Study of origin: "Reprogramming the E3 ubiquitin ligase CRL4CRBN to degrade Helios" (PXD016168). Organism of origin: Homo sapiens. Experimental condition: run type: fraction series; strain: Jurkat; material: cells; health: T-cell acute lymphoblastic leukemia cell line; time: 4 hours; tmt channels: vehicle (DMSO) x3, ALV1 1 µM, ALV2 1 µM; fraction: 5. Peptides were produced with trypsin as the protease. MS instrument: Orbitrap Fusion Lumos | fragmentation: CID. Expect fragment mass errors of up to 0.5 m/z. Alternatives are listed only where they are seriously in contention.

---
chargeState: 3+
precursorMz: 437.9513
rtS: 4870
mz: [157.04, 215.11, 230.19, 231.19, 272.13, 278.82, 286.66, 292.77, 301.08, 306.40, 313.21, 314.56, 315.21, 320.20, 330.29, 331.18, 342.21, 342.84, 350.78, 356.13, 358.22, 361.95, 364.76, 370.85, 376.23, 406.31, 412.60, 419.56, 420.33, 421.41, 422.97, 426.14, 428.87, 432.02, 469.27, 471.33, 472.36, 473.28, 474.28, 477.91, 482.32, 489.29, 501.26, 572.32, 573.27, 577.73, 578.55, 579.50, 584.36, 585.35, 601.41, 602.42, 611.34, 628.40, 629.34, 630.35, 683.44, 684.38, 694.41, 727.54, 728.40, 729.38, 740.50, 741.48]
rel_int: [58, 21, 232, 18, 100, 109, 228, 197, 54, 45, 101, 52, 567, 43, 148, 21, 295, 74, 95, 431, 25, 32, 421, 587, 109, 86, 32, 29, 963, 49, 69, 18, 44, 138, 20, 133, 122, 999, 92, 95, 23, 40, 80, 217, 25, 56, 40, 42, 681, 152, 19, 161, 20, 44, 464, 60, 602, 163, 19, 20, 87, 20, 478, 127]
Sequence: [+229.1629]-QLIVGVN[-17.0265]K[+229.1629] (75%)
Observed mass: 1310.832 Da
Peaks accounted for: y2 = 473.28 | b6++ = 420.33 | b3 = 584.36 | b4 = 683.44 | b5++ = 370.85 | y4++ = 315.21 | b5 = 740.50 | y4 = 629.34 | y5++ = 364.76 | b4++ = 342.21 | y3++ = 286.66 | y3 = 572.32 | b4 isotope = 684.38 | b3 isotope = 585.35 | a1 = 330.29 | precursor-H2O+++ = 432.02 | b2 = 471.33 | b5 isotope = 741.48 | y1 = 376.23 | y7++ = 477.91 | y2 isotope = 474.28 | y5 = 728.40 | y4 isotope = 630.35 | y3 isotope = 573.27 | y5 isotope = 729.38